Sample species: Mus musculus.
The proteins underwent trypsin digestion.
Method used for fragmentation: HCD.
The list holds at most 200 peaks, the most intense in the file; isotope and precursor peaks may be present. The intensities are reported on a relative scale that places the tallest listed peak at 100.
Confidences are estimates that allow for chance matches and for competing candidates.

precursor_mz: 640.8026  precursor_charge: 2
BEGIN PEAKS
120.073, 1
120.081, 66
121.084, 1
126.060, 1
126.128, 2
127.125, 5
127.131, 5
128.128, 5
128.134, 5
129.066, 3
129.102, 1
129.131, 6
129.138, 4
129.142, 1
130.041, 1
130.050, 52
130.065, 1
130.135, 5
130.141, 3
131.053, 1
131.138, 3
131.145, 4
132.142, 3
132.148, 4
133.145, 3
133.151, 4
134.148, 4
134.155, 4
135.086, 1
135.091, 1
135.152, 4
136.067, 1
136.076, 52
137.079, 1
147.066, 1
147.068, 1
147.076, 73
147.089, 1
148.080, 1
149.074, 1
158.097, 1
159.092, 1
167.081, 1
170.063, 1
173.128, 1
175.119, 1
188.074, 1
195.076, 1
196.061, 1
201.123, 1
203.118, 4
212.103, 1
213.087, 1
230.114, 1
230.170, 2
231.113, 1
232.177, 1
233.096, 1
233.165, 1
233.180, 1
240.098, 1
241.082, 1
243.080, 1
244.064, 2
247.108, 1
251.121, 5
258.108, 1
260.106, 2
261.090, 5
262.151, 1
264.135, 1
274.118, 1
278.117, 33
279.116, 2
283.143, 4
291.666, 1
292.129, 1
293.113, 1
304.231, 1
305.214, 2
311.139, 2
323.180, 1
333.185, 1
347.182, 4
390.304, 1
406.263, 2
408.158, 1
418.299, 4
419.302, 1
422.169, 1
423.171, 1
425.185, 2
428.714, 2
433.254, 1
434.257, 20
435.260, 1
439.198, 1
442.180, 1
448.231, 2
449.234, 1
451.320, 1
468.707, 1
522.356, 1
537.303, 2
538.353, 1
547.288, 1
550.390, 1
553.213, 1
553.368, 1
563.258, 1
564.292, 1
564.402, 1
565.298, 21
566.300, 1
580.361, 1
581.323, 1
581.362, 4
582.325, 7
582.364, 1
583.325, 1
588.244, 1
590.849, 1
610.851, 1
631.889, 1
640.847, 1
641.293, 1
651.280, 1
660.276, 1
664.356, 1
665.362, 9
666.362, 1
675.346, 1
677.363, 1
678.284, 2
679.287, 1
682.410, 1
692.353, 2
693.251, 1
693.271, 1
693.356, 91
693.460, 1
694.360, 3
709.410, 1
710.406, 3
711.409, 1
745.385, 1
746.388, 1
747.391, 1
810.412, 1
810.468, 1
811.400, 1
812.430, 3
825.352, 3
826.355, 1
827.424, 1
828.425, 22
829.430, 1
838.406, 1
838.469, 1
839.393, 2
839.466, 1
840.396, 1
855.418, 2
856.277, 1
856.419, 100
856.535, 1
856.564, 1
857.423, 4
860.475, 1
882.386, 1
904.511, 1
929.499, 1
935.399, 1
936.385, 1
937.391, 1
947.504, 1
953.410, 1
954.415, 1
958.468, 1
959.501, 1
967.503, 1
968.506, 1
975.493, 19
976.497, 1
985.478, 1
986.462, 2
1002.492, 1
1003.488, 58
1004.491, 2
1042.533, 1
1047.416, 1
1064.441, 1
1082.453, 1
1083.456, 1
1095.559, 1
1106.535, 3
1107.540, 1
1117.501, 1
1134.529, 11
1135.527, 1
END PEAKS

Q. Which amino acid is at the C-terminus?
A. Glutamine, written Q.

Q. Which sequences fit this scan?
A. (tmtpro)-EMQYFMQ
Estimated probability: 99%

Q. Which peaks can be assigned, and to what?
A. y1 = 147.076, y2 = 278.117, y3 = 425.185, y4 = 588.244, b1 = 434.257, b2 = 565.298, b3 = 693.356, b4 = 856.419, b5 = 1003.488, b6 = 1134.529, y1-H2O = 129.066, y2-H2O = 260.106, y2-NH3 = 261.090, y3-NH3 = 408.158, b2-H2O = 547.288, b3-H2O = 675.346, b4-H2O = 838.406, b4-NH3 = 839.393, b5-H2O = 985.478, b5-NH3 = 986.462, b6-NH3 = 1117.501, a1 = 406.263, a2 = 537.303, a3 = 665.362, a4 = 828.425, a5 = 975.493, a6 = 1106.535, int. FM-CO = 251.121, int. QY-CO = 264.135, int. FM = 279.116, int. YF-CO = 283.143, int. QY = 292.129, int. YF = 311.139, int. MQY = 423.171, int. QYF = 439.198, int. YFM = 442.180, imm(F) = 120.081, imm(Y) = 136.076, intact tag = 305.214, reporter ion = 126.128, reporter ion = 127.125, reporter ion = 127.131, reporter ion = 128.128, reporter ion = 128.134, reporter ion = 129.131, reporter ion = 129.138, reporter ion = 129.142, reporter ion = 130.135, reporter ion = 130.141, reporter ion = 131.138, reporter ion = 131.145, reporter ion = 132.142, reporter ion = 132.148, reporter ion = 133.145, reporter ion = 133.151, reporter ion = 134.148, reporter ion = 134.155, reporter ion = 135.152, imm(F) iso1 = 121.084, imm(Y) iso1 = 137.079, y1 iso1 = 148.080, b1 iso1 = 435.260, b2 iso1 = 566.300, a3 iso1 = 666.362, b3 iso1 = 694.360, a4 iso1 = 829.430, b4-NH3 iso1 = 840.396, b4 iso1 = 857.423, a5 iso1 = 976.497, b5 iso1 = 1004.491, a6 iso1 = 1107.540, b6 iso1 = 1135.527

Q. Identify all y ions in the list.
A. y1, y2, y3 and y4.